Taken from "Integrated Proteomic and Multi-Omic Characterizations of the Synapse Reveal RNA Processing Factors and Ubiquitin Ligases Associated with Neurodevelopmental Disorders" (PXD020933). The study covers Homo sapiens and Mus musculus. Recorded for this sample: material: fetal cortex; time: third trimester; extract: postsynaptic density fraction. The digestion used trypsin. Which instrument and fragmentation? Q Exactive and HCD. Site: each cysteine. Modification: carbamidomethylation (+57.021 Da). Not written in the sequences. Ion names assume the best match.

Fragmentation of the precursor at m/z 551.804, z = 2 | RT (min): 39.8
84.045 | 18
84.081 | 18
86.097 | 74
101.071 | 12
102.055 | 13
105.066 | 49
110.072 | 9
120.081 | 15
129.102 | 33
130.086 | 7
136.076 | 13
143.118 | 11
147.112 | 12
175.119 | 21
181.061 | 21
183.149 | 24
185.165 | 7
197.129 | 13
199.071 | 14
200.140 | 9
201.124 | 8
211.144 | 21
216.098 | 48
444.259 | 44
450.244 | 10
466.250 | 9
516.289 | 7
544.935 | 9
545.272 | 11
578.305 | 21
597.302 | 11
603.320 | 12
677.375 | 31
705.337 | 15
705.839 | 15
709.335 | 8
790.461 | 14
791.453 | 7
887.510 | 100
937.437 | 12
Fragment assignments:
mz,ion
175.119,y1
450.244,y3
578.305,y4
677.375,y5
790.461,y6
887.510,y7
444.259,y7 2+
216.098,b2
199.071,b2-NH3
183.149,int(PL-CO)
211.144,int(PL)
84.045,immonium Q-NH3
86.097,immonium L/I
101.071,immonium Q
120.081,immonium F
Best match: SQPLVQFQR
Estimated probability: 99%
Molecular formula: C49H79N15O14 | Monoisotopic mass: 1101.5931 Da | Intensity explained: 58% | Cleavages seen: 6 of 8 | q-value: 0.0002 | Observed mass: 1101.593 Da | Order taken from the database: S1-Q2, F7-Q8